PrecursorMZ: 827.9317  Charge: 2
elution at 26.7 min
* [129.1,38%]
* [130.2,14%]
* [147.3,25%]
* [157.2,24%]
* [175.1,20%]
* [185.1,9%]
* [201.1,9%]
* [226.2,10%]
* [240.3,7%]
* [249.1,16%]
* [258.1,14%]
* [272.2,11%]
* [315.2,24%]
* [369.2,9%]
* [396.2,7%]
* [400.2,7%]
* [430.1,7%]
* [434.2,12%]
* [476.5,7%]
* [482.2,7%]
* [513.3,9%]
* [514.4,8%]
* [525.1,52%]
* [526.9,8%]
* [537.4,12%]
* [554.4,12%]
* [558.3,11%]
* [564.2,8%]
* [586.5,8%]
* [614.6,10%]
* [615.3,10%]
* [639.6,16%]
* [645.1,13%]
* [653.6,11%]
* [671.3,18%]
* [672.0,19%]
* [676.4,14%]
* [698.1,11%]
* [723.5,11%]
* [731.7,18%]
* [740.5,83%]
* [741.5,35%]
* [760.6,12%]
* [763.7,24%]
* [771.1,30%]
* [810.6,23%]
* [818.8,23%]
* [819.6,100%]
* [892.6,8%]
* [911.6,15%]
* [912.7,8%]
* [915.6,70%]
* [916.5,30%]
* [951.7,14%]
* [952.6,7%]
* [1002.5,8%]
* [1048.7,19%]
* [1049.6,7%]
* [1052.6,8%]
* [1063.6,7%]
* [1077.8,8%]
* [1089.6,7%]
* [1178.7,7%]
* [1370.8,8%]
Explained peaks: 175.1 -> y1 | 369.2 -> y3 | 740.5 -> y6 | 1002.5 -> y8 | 1370.8 -> y12 | 554.4 -> b5 | 653.6 -> b6 | 915.6 -> b8 | 1052.6 -> b9 | 526.9 -> b9^2+ | 157.2 -> y1-18 | 586.5 -> y5-17 | 723.5 -> y6-17 | 537.4 -> b5-17 | 129.1 -> a1 | 818.8 -> parent-18^2+ | 741.5 -> y6 13C | 916.5 -> b8 13C
Top candidate: RQAVVVFDHAYHGR
Chance of being right: 99%
Monoisotopic mass: 1653.8488 Da; Error: +0.0 ppm; Share of listed intensity explained: 37%; Bond coverage: 7 of 13; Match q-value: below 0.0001; Species: Mycolicibacterium smegmatis; Neutral mass: 1653.849 Da; Order not shown by the fragments: R1-Q2, A3-V5, F7-D8, A10-Y11, H12-G13

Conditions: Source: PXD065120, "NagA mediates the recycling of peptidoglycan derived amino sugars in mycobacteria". Sample origin: Mycolicibacterium smegmatis. The sample: material: whole cells; medium: Middlebrook 7H9; time: mid-exponential phase (OD600 0.8); genotype: wild type. The protein sample was treated with trypsin for digestion. Measurements were performed with Orbitrap Fusion as the instrument. Fragments were measured at unit resolution, so match them within 0.5 m/z.